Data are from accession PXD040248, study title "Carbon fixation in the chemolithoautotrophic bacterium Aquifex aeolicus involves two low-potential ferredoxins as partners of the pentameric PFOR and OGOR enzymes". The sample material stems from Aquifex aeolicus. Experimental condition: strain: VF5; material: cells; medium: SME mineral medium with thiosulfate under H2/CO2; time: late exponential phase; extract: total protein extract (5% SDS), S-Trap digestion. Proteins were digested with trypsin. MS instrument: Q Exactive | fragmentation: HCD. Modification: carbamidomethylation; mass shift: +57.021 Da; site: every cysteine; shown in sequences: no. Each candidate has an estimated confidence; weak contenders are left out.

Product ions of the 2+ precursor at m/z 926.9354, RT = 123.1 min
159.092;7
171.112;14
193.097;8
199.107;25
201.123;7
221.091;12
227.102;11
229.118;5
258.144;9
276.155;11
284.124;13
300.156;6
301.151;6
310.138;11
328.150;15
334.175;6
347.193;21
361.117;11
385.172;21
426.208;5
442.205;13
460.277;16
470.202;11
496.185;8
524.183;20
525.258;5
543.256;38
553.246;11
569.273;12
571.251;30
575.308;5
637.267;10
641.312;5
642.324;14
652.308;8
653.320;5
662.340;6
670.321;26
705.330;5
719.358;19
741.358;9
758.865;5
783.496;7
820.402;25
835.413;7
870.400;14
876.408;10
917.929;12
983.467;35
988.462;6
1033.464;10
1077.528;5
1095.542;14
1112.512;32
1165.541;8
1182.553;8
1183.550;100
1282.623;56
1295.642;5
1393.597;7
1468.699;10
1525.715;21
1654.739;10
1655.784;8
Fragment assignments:
Imm-W	159.092
a2	171.112
b2	199.107
int. DI-CO	201.123
int. PE	227.102
int. DI	229.118
y2-H2O	258.144
y2	276.155
int. PEG	284.124
a3	300.156
b3-H2O	310.138
b3	328.150
y3	347.193
b4	385.172
y4	460.277
int. PEGW	470.202
a5	543.256
b5-H2O	553.246
int. PEGWV	569.273
b5	571.251
y5	575.308
a6	642.324
b6-H2O	652.308
y6	662.340
b6	670.321
y7	719.358
b7	741.358
y8	820.402
b8	870.400
y16 2+	876.408
parent-H2O 2+	917.929
y9	983.467
b9	1033.464
y10	1112.512
y11-H2O	1165.541
y11	1183.550
y12	1282.623
b13	1393.597
y13	1468.699
y14	1525.715
Candidate: TPEGWVAEYTGSDIAEK
Conf.: very high, 99%
Modifications: none; Theoretical neutral mass: 1851.8527 Da; Explained intensity: 79%; Bond coverage: 15 of 16; Protein match: Acireductone dioxygenase (mtnD, O67785); Protein's organism: Aquifex aeolicus; Peptide ends: one end was not made by the enzyme; Stretches of unproven order: E16-K17